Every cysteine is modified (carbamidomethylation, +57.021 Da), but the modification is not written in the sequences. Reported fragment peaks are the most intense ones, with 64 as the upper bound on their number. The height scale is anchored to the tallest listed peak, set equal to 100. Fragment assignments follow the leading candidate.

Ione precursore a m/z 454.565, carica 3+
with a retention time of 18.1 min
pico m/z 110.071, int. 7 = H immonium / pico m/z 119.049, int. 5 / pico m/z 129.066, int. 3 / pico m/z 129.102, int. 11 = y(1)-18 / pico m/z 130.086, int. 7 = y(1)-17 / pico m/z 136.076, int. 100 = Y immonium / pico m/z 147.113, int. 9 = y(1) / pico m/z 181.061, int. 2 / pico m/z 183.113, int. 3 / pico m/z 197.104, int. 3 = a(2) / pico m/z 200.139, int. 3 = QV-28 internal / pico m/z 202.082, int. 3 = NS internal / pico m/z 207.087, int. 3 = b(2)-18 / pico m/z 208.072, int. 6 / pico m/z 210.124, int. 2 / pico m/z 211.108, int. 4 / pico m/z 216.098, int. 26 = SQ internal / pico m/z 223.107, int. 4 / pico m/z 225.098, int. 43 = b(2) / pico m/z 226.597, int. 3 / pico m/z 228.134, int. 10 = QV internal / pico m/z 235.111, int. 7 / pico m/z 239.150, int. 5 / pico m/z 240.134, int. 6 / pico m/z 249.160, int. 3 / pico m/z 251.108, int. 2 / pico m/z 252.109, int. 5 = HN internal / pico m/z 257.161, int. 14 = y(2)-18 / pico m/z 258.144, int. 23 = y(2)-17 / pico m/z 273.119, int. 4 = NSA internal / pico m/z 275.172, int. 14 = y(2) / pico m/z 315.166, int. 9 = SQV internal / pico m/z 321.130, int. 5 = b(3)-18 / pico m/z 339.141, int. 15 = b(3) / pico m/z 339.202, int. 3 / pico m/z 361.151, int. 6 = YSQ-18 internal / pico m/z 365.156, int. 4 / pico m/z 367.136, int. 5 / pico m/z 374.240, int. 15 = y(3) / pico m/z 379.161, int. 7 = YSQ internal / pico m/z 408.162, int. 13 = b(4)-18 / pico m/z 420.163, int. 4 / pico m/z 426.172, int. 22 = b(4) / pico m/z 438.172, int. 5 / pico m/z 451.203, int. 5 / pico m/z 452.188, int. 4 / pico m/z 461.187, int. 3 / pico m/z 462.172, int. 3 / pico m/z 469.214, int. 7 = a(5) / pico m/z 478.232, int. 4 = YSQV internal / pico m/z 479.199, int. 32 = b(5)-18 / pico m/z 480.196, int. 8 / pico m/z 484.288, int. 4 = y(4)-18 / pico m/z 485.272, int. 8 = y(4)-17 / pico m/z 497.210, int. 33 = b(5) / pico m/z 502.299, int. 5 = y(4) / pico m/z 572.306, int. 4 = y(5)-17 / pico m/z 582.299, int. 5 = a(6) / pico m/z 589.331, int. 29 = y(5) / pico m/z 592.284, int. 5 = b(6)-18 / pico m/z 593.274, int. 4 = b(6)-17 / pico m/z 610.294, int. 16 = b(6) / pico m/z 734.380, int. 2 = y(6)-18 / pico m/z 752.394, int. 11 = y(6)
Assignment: SHNSALYSQVQK (99%)
Elemental formula: C58H92N18O20
Monoisotopic mass: 1360.6735 Da
Explained intensity: 85%
Backbone bonds with an ion: 10 of 11

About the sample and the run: Sample conditions: run type: standard. Dissociation method: HCD. These are synthetic peptides, not a digest.